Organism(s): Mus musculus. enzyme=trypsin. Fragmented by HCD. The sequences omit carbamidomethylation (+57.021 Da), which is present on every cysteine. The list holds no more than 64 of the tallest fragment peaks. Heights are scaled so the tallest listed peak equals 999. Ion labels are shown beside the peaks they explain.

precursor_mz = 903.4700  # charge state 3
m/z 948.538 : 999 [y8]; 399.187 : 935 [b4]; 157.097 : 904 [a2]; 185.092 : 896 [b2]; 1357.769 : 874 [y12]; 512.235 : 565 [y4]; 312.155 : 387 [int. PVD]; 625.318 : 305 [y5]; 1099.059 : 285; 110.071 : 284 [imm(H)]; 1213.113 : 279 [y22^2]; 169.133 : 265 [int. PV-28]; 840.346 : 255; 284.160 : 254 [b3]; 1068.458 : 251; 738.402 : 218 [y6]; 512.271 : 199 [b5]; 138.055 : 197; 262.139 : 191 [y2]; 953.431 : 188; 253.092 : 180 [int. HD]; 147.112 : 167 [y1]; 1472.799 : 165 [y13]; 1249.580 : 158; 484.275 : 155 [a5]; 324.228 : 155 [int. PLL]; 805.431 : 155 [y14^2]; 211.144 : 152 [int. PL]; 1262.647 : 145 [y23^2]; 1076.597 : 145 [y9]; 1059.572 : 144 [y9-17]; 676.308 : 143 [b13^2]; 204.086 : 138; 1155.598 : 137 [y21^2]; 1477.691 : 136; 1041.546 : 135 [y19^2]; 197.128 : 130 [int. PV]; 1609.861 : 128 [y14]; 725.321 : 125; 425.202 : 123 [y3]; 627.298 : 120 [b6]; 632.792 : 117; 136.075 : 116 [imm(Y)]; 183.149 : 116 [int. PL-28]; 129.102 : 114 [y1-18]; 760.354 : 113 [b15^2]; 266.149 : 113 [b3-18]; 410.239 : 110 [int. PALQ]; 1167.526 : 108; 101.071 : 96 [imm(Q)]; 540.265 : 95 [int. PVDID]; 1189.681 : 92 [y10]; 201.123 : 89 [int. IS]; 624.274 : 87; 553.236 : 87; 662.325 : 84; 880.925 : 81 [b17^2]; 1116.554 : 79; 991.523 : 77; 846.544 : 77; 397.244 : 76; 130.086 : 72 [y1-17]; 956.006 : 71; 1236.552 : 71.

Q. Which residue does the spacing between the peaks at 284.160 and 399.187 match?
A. Observed 115.027, residue mass 115.027, matched to aspartate (D).

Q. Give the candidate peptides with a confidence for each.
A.
#1 SPVDIDTATAQHDPALQPLLISYDK [90%]

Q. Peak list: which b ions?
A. b2, b3, b4, b5, b6, b13, b15 and b17.

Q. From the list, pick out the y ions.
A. y1, y2, y3, y4, y5, y6, y8, y9, y10, y12, y13, y14, y19, y21, y22 and y23.

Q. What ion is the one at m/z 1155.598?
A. Peak at m/z 1155.598, assigned y21^2: the last 21 residues (IDTATAQHDPALQPLLISYDK), charge 2+.